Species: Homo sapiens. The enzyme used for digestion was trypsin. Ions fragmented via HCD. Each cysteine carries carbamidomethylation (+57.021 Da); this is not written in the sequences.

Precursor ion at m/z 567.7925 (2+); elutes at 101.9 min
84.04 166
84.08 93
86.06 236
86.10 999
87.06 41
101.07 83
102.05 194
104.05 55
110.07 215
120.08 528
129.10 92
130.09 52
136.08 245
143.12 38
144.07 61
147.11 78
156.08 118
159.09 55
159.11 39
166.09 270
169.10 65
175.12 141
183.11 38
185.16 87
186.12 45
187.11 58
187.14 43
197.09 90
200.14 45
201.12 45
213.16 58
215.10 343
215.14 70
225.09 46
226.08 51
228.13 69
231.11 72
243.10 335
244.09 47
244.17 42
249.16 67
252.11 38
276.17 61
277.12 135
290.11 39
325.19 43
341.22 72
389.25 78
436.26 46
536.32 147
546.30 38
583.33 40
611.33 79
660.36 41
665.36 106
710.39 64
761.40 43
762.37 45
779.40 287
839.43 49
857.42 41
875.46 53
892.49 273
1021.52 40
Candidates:
  [+42.0106]-AELNEFLTR (99%)
Modifications: acetylation on the N-terminus | Theoretical neutral mass: 1133.5717 Da | Precursor mass error: -1.1 ppm | Cleavages seen: 7 of 8 | Organism: Homo sapiens | Neutral mass: 1133.570 Da
Fragment annotation: immonium E-H2O at 84.04 | a1 at 86.06 | immonium L/I at 86.10 | immonium N at 87.06 | immonium E at 102.05 | immonium F at 120.08 | y1 at 175.12 | int LN-CO at 200.14 | a2 at 215.10 | b2-H2O at 225.09 | int NE-H2O at 226.08 | int LN at 228.13 | b2 at 243.10 | int NE at 244.09 | y2 at 276.17 | int EF at 277.12 | y3 at 389.25 | y4 at 536.32 | y5 at 665.36 | y6-NH3 at 762.37 | y6 at 779.40 | y7-NH3 at 875.46 | y7 at 892.49